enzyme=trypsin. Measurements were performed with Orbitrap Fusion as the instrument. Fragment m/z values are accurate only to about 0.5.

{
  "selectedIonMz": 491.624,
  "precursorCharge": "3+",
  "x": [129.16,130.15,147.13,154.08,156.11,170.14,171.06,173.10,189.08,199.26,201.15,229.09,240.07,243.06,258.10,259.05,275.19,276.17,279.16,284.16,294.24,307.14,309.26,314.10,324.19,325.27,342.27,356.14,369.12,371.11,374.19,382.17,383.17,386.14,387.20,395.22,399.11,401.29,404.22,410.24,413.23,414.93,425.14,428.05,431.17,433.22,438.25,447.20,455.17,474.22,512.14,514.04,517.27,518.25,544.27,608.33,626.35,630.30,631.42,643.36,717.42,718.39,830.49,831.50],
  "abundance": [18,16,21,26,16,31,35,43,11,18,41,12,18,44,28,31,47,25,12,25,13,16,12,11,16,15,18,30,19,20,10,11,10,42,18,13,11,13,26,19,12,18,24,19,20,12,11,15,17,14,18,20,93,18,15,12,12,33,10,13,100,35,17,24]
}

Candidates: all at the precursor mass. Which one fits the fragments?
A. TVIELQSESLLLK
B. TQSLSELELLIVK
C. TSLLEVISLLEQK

C = TSLLEVISLLEQK. How many b and y ions does each candidate match? 5 for A, 2 for B and 12 for C.

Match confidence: almost certain
Explained peaks:
m/z 147.13: y_1
m/z 275.19: y_2
m/z 404.22: y_3
m/z 517.27: y_4
m/z 630.30: y_5
m/z 717.42: y_6
m/z 830.49: y_7
m/z 189.08: b_2
m/z 544.27: b_5
m/z 643.36: b_6
m/z 258.10: y_2-17
m/z 171.06: b_2-18
m/z 284.16: b_3-18
m/z 518.25: y_4 M+1
m/z 631.42: y_5 M+1
m/z 718.39: y_6 M+1